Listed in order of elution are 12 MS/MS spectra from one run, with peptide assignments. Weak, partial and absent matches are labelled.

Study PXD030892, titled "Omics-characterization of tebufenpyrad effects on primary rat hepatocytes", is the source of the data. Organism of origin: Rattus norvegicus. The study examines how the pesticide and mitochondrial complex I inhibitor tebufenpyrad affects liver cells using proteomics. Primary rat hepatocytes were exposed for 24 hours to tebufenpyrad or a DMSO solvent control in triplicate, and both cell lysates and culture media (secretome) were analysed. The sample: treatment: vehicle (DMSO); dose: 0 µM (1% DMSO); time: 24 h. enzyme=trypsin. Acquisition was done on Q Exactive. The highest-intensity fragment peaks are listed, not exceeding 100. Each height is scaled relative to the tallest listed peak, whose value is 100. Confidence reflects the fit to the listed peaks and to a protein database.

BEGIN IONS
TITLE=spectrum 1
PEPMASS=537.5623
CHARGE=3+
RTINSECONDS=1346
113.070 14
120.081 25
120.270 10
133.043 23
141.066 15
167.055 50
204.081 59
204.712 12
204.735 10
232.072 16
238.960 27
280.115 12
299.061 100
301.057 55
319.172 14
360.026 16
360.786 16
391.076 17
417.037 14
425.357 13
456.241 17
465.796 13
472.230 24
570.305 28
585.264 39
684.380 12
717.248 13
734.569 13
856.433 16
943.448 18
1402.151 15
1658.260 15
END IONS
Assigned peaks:
319.172 → y3 +GSR
585.264 → y5 +EH
856.433 → y8 +GTI
943.448 → y9 +S
472.230 → y9²⁺
232.072 → b2 +C[+57.0215]A
133.043 → a1
204.081 → a2
120.081 → imm(F)
Candidate sequences:
1) C[+57.0215]AEC[+57.0215]FSGTIEHGSR: probable

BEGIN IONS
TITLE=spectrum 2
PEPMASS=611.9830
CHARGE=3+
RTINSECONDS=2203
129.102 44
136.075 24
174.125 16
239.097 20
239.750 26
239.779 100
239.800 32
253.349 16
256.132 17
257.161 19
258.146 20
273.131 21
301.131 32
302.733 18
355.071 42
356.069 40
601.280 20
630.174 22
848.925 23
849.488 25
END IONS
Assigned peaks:
849.488 → y8
848.925 → y16²⁺
301.131 → b2 +HY
601.280 → b5 +GDK
129.102 → y1-H2O
257.161 → y2-H2O
258.146 → y2-NH3
273.131 → a2
136.075 → imm(Y)
Candidate sequences:
1) HYGDKPVGMGGTFLVQK: probable

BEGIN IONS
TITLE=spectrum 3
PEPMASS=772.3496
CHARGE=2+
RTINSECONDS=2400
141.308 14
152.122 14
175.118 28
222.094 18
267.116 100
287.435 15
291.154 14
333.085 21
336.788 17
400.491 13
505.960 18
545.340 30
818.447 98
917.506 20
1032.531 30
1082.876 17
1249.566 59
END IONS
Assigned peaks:
175.118 → y1 +R
545.340 → y5
818.447 → y8 +GTD
917.506 → y9 +V
1032.531 → y10 +D
1249.566 → y12 +GC[+57.0215]
267.116 → a2
333.085 → internal-GC[+57.0215]D
Candidate sequences:
1) MYGC[+57.0215]DVGTDGSLLR: probable

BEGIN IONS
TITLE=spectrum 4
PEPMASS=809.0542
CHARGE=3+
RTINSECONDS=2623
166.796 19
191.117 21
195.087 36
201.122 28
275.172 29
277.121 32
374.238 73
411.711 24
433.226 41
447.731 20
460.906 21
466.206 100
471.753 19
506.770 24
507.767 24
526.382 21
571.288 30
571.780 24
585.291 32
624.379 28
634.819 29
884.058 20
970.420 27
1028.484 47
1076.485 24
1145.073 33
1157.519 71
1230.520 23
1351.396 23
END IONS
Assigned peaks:
275.172 → y2 +QK
374.238 → y3 +V
624.379 → y5 +HI
1028.484 → y8 +DC[+57.0215]E
1157.519 → y9 +E
195.087 → b2 +HG
466.206 → b5 +DGV
411.711 → b8²⁺ +KDI
585.291 → b11²⁺ +AFE
634.819 → b12²⁺ +V
277.121 → internal-FE
Candidate sequences:
1) HGDGVKDIAFEVEDC[+57.0215]EHIVQK: probable

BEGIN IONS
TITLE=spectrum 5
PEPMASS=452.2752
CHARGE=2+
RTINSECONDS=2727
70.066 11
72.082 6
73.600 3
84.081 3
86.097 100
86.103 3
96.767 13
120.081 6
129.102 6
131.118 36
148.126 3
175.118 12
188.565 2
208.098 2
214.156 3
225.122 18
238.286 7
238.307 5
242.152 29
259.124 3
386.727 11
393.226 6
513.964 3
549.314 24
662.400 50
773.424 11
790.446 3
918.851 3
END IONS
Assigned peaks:
175.118 → y1 +R
393.226 → y3 +FA
549.314 → y5 +GV
662.400 → y6 +L
790.446 → y7 +Q
242.152 → b2 +LQ
773.424 → y7-NH3
225.122 → b2-NH3
214.156 → a2
72.082 → imm(V)
86.097 → imm(L/I)
120.081 → imm(F)
Candidate sequences:
1) LQLGVFAR: secure

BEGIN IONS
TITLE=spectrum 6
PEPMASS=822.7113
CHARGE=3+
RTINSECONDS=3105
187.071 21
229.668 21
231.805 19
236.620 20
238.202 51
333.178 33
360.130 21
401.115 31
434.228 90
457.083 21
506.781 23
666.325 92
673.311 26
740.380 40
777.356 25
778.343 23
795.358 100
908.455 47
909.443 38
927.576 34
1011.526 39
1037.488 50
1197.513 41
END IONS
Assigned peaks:
333.178 → y3 +GEK
434.228 → y4 +T
666.325 → y6 +TM
795.358 → y7 +E
908.455 → y8 +L
1037.488 → y9 +E
1197.513 → y10 +C[+57.0215]
740.380 → b6
1011.526 → b9 +TLG
777.356 → y7-H2O
778.343 → y7-NH3
187.071 → internal-GE
Candidate sequences:
1) VIHNEFTLGEEC[+57.0215]ELETMTGEK: probable

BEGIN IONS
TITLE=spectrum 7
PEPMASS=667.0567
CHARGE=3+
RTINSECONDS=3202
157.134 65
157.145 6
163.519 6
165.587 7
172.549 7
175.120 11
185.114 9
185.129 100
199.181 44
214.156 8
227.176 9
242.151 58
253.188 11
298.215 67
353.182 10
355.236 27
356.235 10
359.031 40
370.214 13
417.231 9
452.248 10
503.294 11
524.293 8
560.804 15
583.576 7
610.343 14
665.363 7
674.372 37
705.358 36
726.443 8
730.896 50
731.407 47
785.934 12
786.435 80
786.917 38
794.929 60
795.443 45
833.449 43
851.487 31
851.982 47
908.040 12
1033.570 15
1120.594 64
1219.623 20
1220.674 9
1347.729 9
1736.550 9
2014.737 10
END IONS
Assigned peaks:
175.120 → y1 +R
503.294 → y4 +NIT
705.358 → y6 +SD
353.182 → y6²⁺
833.449 → y7 +K
417.231 → y7²⁺
1033.570 → y9 +SI
1120.594 → y10 +S
560.804 → y10²⁺
610.343 → y11²⁺ +V
1347.729 → y12 +Q
674.372 → y12²⁺
730.896 → y13²⁺ +L
794.929 → y14²⁺ +Q
851.487 → y15²⁺ +I
185.129 → b2 +LA
298.215 → b3 +L
665.363 → y12-H2O²⁺
785.934 → y14-H2O²⁺
786.435 → y14-NH3²⁺
157.134 → a2
199.181 → internal-LI-CO
214.156 → internal-IQ-CO
227.176 → internal-LI
242.151 → internal-IQ
355.236 → internal-LIQ
851.982 → y15²⁺ M+1
Candidate sequences:
1) LALIQLQVSSIKSDNITR: secure

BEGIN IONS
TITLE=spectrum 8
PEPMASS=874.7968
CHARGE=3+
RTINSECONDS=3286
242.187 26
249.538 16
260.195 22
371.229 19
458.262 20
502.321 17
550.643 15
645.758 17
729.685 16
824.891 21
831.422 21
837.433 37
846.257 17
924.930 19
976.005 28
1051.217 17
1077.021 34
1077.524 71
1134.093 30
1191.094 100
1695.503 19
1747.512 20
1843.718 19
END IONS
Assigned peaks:
260.195 → y2 +LK
502.321 → y4 +LE
976.005 → y16²⁺
1191.094 → y20²⁺
242.187 → b2 +IK
371.229 → y3-H2O
831.422 → y7-NH3
837.433 → y14-NH3²⁺
458.262 → internal-KDLT
Candidate sequences:
1) IKDLTTPYIRDEELSC[+57.0215]SVLELK: uncertain

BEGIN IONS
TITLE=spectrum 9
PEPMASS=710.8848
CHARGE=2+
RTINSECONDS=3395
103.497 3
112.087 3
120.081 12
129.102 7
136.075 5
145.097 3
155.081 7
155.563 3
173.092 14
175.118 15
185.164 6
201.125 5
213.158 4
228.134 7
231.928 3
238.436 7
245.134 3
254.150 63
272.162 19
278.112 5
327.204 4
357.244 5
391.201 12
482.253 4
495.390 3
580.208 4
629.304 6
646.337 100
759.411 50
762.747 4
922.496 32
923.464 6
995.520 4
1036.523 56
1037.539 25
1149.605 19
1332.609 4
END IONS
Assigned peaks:
175.118 → y1 +R
646.337 → y5
759.411 → y6 +L
922.496 → y7 +Y
1036.523 → y8 +N
1149.605 → y9 +L
173.092 → b2 +AT
272.162 → b3 +V
629.304 → y5-NH3
155.081 → b2-H2O
254.150 → b3-H2O
482.253 → b5-NH3
145.097 → a2
185.164 → internal-VL-CO
201.125 → internal-TV
213.158 → internal-VL
228.134 → internal-LN
278.112 → internal-NY
327.204 → internal-VLN
391.201 → internal-LNY
112.087 → imm(R-NH3)
136.075 → imm(Y)
Candidate sequences:
1) ATVLNYLPTC[+57.0215]IR: secure

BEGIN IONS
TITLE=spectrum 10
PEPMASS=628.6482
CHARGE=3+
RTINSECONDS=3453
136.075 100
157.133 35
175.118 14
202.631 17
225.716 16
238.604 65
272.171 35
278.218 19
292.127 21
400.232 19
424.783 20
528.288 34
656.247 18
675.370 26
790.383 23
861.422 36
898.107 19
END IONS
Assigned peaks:
175.118 → y1 +R
272.171 → y2 +P
400.232 → y3 +Q
528.288 → y4 +Q
790.383 → y6 +DF
861.422 → y7 +A
157.133 → a2
292.127 → internal-YQ
136.075 → imm(Y)
Candidate sequences:
1) ALYQVEAFTADFQQPR: probable

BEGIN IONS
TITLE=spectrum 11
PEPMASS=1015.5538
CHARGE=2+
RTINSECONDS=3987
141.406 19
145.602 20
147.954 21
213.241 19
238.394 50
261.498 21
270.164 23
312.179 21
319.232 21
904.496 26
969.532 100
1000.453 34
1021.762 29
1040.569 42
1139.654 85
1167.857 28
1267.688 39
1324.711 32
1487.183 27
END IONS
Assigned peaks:
969.532 → b9
1040.569 → b10 +A
1139.654 → b11 +V
1267.688 → b12 +Q
1324.711 → b13 +G
Candidate sequences:
1) GSRIEIEAIAVQGPFTTAGL: probable

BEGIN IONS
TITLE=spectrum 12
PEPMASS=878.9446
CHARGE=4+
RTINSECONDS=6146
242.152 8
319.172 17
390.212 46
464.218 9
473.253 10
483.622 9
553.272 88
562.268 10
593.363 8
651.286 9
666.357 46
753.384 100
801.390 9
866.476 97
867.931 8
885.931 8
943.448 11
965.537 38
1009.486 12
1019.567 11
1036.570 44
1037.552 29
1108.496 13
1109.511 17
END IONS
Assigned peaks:
319.172 → y3 +SGR
390.212 → y4 +A
553.272 → y5 +Y
666.357 → y6 +L
753.384 → y7 +S
866.476 → y8 +L
965.537 → y9 +V
1036.570 → y10 +A
1019.567 → y10-NH3
1109.511 → b19-H2O²⁺
242.152 → internal-QI
562.268 → internal-PAMYV
Candidate sequences:
1) EKM[+15.9949]TQIM[+15.9949]FEAFNTPAMYVAIQAVLSLYASGR: outside chance
2) EKMTQIM[+15.9949]FEAFNTPAM[+15.9949]YVAIQAVLSLYASGR: outside chance
3) EKM[+15.9949]TQIMFEAFNTPAM[+15.9949]YVAIQAVLSLYASGR: outside chance
The site of the modification is ambiguous.